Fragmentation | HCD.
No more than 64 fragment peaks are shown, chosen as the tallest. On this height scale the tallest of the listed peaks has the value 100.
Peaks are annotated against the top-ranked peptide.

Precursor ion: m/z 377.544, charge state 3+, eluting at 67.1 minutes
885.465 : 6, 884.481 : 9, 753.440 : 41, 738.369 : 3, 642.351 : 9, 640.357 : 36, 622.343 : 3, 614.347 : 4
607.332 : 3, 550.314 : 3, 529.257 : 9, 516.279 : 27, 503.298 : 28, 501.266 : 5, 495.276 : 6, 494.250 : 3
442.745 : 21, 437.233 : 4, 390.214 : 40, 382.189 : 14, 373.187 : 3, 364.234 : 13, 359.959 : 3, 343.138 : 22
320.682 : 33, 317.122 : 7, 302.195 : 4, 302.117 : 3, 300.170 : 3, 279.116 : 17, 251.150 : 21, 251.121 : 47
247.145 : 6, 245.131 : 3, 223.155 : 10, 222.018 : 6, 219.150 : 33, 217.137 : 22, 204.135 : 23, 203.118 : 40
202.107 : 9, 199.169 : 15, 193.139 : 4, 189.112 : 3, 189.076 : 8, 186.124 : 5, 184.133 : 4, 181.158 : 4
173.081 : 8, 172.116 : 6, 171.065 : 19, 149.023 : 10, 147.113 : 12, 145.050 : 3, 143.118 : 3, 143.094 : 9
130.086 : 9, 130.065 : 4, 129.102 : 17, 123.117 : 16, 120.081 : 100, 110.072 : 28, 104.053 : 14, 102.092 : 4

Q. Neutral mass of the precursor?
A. The neutral mass is 1129.610 Da, from (m/z − 1.00728) × 3.

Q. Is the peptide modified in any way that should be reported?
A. Negative.

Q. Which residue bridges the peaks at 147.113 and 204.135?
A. Observed difference: 57.022. Matching residue: glycine (G). Residue mass: 57.021.

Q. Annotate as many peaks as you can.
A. 147.11 y1+ +K; 204.14 y2+ +G; 390.21 y3+ +W; 503.30 y4+ +I; 640.36 y5+ +H; 320.68 y5++; 753.44 y6+ +L; 884.48 y7+ +M; 442.75 y7++; 516.28 y8++ +F; 247.15 b2+ +VF; 129.10 y1-H2O+; 130.09 y1-NH3+; 186.12 y2-H2O+; 373.19 y3-NH3+; 219.15 a2+; 217.14 int ML-CO; 223.16 int LH-CO; 245.13 int ML; 251.12 int FM-CO; 251.15 int LH; 279.12 int FM; 300.17 int IW; 364.23 int LHI; 382.19 int MLH; 437.23 int HIW; 494.25 int HIWG; 495.28 int MLHI; 529.26 int FMLH; 550.31 int LHIW; 104.05 immonium M; 110.07 immonium H; 120.08 immonium F

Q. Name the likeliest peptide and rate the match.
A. VFMLHIWGK (confidence 0.99)